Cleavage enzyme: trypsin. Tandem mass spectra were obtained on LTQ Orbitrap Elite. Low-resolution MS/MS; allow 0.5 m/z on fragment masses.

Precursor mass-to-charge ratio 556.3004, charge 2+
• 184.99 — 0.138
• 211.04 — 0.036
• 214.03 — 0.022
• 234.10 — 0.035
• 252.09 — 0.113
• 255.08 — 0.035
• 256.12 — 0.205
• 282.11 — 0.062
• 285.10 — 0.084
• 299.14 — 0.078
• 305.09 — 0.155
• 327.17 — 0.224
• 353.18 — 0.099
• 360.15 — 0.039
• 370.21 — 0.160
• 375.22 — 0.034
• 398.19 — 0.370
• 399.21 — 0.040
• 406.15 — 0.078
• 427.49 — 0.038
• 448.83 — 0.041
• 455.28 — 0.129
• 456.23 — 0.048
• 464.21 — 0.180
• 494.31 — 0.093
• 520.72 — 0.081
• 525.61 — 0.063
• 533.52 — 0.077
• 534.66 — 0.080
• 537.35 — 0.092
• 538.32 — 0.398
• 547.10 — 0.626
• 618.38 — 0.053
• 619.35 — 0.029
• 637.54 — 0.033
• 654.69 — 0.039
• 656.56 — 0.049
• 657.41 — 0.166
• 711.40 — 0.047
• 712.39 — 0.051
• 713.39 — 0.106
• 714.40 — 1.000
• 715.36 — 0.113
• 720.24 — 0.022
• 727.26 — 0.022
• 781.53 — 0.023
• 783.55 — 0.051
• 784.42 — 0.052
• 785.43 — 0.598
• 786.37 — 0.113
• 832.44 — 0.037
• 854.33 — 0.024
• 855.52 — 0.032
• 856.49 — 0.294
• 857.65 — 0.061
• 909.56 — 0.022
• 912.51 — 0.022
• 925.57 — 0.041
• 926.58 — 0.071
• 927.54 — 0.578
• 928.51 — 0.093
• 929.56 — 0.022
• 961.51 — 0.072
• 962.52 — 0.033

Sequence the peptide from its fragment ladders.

Precursor (2+) at m/z 556.3004: neutral mass 1110.586 Da.

y ions in order from the C-terminus, measured from water plus a proton (19.018):
y? 494.31: +475.29 = unidentified residues
y? 657.41: +163.10 = Y
y? 714.40: +56.99 = G
y? 785.43: +71.03 = A
y? 856.49: +71.06 = A
y? 927.54: +71.05 = A
Between the last y ion and the whole peptide (MH+): 184.05 = perhaps A + L/I, or P + S (order unknown)

Here is the b series, read from the N-terminus and starting from a proton (1.007):
b? 256.12: +255.11 = perhaps R + V (order unknown)
b? 327.17: +71.05 = A
b? 398.19: +71.02 = A
b? 455.28: +57.09 = G
b? 618.38: +163.10 = Y
b? 832.44: +214.06 = perhaps D + V, or L/I + T (order unknown)
b? 961.51: +129.07 = E
From the final b ion to the full peptide (MH+, water subtracted): 132.07 = unidentified residues

From these steps alone: {184.05}AAAGY{214.06}E{132.07}.

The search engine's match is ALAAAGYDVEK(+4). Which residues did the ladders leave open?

Gap 184.05 -> AL (184.121)
Gap 214.06 -> DV (214.095)
Gap 132.07 -> K(+4) (132.120)
Whole peptide: calculated 1110.586 Da, measured 1110.586.

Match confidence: confident
Peak annotations: y4 (494.31) | y5 (657.41) | y6 (714.40) | y7 (785.43) | y8 (856.49) | y9 (927.54) | y9²⁺ (464.21) | y10²⁺ (520.72) | b3 (256.12) | b4 (327.17) | b5 (398.19) | b6 (455.28) | b7 (618.38) | b9 (832.44) | b10 (961.51) | y9-H2O (909.56) | a4 (299.14) | precursor-H2O²⁺ (547.10) | b5+i (399.21) | b6+i (456.23) | b7+i (619.35) | y7+i (786.37) | y8+i (857.65) | y9+i (928.51) | b10+i (962.52)